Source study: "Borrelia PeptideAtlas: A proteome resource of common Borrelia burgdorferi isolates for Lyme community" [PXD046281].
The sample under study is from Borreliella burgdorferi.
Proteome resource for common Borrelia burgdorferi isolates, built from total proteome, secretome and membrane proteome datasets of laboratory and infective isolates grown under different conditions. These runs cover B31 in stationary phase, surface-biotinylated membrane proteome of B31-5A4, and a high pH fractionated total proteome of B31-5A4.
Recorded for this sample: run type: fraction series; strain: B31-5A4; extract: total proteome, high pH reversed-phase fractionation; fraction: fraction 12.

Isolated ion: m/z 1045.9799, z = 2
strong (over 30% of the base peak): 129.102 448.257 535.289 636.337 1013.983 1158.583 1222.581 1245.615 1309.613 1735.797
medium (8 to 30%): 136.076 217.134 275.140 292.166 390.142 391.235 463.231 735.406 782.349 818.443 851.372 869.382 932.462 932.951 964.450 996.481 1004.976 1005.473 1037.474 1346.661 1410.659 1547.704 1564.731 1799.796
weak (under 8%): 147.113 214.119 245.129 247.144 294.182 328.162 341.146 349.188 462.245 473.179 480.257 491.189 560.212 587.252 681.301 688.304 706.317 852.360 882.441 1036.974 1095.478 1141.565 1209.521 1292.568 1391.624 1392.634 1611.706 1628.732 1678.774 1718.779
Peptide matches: {"[Acetyl]-FGNKW[Oxidation]TSSENM[Oxidation]VTSGPFK": "99%"}
PTMs: acetylation on the N-terminus, oxidation on W5 and oxidation on M11 | Theoretical neutral mass: 2089.9415 Da | Neutral mass: 2089.945 Da | Order not fixed by the main ion series: F1-E9
Fragment matches:
- 129.102: y1-H2O+
- 1013.983: parent-CH4SO++
- 636.337: y6+
- 535.289: y5+
- 448.257: y4+
- 391.235: y3+
- 735.406: y7+
- 996.481: y9+
- 818.443: y8-CH4SO+
- 1037.474: parent-NH3++
- 882.441: y8+
- 147.113: y1+
- 1095.478: b9+
- 294.182: y2+
- 1036.974: parent-H2O++
- 1209.521: b10+
- 1292.568: b11-CH4SO+
- 1392.634: b12-CH4SO+ isotope
- 1391.624: b12-CH4SO+